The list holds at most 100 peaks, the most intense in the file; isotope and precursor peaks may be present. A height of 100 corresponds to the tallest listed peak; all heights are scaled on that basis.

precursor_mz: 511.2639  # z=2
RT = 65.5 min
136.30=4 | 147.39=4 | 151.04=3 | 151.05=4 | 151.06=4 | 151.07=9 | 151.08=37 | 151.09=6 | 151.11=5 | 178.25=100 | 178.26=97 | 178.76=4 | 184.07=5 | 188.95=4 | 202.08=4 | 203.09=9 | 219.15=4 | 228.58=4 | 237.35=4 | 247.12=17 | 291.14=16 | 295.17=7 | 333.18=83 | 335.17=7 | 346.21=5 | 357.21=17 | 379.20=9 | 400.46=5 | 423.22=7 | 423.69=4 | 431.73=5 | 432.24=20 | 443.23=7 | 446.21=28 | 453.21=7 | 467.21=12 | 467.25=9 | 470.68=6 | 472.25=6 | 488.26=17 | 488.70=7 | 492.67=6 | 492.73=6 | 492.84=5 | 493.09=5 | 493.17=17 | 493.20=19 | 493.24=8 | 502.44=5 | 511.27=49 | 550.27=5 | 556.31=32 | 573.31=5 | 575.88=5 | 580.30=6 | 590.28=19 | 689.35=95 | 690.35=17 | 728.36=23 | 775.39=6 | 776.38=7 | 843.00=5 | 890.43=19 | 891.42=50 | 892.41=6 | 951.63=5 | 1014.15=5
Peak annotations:
- 219.15: a2
- 333.18: y3
- 346.21: b3
- 432.24: y4
- 443.23: b4-18
- 590.28: b5
- 689.35: b6
- 690.35: b6 13C
- 775.39: y7
- 776.38: b7
- 890.43: b8
Leading candidate: FVVDEVSNI
ID confidence: 99%
Mods: none; Error: +0.5 ppm; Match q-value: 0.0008; Protein: Dynein light chain Tctex-type 1 (DYNLT1, P63172); Protein's organism: Homo sapiens; Neutral mass: 1020.513 Da; Order not fixed by the main ion series: F1-V2, D4-E5

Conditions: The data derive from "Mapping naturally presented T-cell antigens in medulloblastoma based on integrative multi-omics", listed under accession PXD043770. Taxon: Homo sapiens. Conditions of this sample: material: brain tumor tissue; clinical group: medulloblastoma; extract: HLA class I immunoprecipitation (W6/32). No digest: the peptides were measured without adding a protease. Which instrument and fragmentation? Orbitrap Fusion Lumos and CID.